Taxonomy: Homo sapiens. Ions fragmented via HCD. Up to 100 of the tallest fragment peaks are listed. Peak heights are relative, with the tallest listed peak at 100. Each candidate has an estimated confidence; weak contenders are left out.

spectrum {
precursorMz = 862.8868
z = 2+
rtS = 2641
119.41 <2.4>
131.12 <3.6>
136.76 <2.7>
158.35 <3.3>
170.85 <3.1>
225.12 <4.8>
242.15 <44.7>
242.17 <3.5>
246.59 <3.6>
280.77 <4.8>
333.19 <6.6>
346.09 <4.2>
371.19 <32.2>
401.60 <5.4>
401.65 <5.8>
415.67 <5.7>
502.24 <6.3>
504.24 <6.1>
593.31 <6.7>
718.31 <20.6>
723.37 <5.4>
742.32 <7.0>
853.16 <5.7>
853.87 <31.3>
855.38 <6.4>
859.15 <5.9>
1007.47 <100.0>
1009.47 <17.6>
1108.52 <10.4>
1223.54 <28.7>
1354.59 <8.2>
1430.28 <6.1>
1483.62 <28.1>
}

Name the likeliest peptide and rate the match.
IQEMDTPGEMLM(ox)TGR (95%) or IQEMDTPGEM(ox)LMTGR (5%)
Positional isomers that this scan does not fully resolve.

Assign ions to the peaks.
y9 1007.47
b2 242.15
b3 371.19
p-H2O(2+) 853.87
y11 1223.54
y13 1483.62
b6 718.31
y10 1108.52
y12 1354.59
y13(2+) 742.32
y5 593.31
y3 333.19
b4 502.24
y9(2+) 504.24
b2-NH3 225.12